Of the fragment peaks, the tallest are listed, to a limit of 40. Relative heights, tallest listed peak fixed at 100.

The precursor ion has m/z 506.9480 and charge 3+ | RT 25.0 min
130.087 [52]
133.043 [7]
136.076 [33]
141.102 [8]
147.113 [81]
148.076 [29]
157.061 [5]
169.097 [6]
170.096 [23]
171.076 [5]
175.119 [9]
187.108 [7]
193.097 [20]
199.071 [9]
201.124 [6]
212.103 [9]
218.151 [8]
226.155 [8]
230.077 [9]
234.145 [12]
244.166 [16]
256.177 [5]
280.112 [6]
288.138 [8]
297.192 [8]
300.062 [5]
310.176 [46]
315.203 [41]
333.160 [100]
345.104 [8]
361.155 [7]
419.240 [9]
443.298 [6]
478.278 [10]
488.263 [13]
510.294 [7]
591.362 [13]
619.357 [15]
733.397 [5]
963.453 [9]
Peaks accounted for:
y1 +K	147.113
y2 +A	218.151
y3 +P	315.203
y4 +K	443.298
b2 +RV	256.177
b3 +Y	419.240
b5 +SL	619.357
b6 +N	733.397
b8 +DD	963.453
y1-NH3	130.087
y2-NH3	201.124
y3-H2O	297.192
b4-H2O	488.263
a5	591.362
PA-CO internal	141.102
PA internal	169.097
KP internal	226.155
ND internal	230.077
NDD internal	345.104
immonium Y	136.076
Interpretation: RVYSLNDDLKPAK (prob. 99%)
Modified residues: none
Elemental formula: C67H111N19O21
Mass error: +1.3 ppm
Intensity explained: 50%
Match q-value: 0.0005
Precursor neutral mass: 1517.822 Da

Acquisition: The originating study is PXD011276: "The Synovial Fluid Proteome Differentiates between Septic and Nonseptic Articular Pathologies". Sample source (organism): Equus caballus. Sample details: material: synovial fluid; health: healthy; collection: post mortem, abattoir; extract: ProteoMiner low-abundance protein enrichment, on-bead tryptic digest. The peptides come from proteins digested with trypsin. Source instrument: Q Exactive.